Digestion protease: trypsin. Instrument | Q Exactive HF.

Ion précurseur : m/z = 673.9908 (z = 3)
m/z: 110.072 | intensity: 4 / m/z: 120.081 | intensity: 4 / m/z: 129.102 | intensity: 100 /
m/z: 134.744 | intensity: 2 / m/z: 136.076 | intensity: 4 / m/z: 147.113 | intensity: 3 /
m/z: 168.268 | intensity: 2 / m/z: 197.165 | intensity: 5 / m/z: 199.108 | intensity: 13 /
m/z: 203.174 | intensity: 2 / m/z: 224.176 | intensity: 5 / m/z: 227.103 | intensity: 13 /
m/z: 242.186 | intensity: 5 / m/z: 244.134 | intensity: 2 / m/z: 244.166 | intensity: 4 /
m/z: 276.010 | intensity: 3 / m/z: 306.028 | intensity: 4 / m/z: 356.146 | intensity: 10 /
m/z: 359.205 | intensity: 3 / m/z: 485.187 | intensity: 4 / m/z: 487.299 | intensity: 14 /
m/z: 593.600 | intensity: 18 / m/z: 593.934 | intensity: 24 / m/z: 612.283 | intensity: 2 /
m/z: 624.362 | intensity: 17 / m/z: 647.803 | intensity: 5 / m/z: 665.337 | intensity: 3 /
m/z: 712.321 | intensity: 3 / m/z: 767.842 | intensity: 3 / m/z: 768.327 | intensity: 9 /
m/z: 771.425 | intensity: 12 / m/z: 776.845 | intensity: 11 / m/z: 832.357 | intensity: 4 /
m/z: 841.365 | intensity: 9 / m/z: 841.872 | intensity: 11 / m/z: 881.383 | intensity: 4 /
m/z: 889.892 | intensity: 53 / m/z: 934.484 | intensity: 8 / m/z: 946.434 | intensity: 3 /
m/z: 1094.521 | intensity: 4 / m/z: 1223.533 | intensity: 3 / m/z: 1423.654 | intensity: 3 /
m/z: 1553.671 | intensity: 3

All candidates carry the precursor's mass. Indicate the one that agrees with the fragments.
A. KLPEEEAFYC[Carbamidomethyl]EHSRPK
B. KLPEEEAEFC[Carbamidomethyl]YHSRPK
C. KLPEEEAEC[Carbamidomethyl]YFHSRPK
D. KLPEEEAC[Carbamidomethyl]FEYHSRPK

Candidate C, KLPEEEAEC[Carbamidomethyl]YFHSRPK.

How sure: 99%
Ion assignments:
- y1 +K, 147.11
- y2 +P, 244.17
- y4 +SR, 487.30
- y5 +H, 624.36
- y6 +F, 771.43
- y7 +Y, 934.48
- y8 +C[Carbamidomethyl], 1094.52
- y9^2+ +E, 612.28
- y10^2+ +A, 647.80
- y11 +E, 1423.65
- y11^2+, 712.32
- y12^2+ +E, 776.85
- y13^2+ +E, 841.37
- y14^2+ +P, 889.89
- y14^3+, 593.60
- y15^2+ +L, 946.43
- b2 +KL, 242.19
- y1-18, 129.10
- y12-18^2+, 767.84
- y12-17^2+, 768.33
- y13-18^2+, 832.36
- y14-17^2+, 881.38
- b2-18, 224.18
- PE-28 internal, 199.11
- PE internal, 227.10
- PEE internal, 356.15
- PEEE internal, 485.19
- immonium H, 110.07
- immonium F, 120.08
- immonium Y, 136.08
- y14^3+ isotope, 593.93
- y13^2+ isotope, 841.87